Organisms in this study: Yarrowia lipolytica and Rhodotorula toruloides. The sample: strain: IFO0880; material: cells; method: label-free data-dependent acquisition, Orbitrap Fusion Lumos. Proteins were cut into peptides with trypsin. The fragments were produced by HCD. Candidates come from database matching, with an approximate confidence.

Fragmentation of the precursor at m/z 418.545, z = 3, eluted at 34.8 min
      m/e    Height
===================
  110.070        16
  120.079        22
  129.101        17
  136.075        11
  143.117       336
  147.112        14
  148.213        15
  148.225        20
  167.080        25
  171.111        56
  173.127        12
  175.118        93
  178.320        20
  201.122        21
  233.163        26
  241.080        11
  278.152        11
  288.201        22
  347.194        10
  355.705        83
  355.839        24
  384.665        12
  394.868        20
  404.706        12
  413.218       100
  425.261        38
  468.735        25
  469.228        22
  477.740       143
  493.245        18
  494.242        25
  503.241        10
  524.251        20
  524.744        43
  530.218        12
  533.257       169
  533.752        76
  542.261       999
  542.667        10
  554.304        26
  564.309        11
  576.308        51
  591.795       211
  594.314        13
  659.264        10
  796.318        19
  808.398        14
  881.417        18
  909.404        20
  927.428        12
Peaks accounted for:
175.118: y1 +R
288.201: y2 +L
425.261: y3 +H
554.304: y4 +E
355.705: y5^2 +R
413.218: y6^2 +D
477.740: y7^2 +E
542.261: y8^2 +E
591.795: y9^2 +V
394.868: y9^3
171.111: b2 +AV
347.194: y5-NH3^2
808.398: y6-NH3
404.706: y6-NH3^2
468.735: y7-H2O^2
469.228: y7-NH3^2
533.257: y8-H2O^2
533.752: y8-NH3^2
143.117: a2
530.218: EEDR internal
110.070: immonium H
Interpretation: AVEEDREHLR
Certainty: 0.99
Alternative assignments: -
Molecular formula: C51H84N18O19; Intensity explained: 82%; Bonds covered: 9 of 9; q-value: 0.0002; Observed mass: 1252.613 Da; Order not fixed by the main ion series: none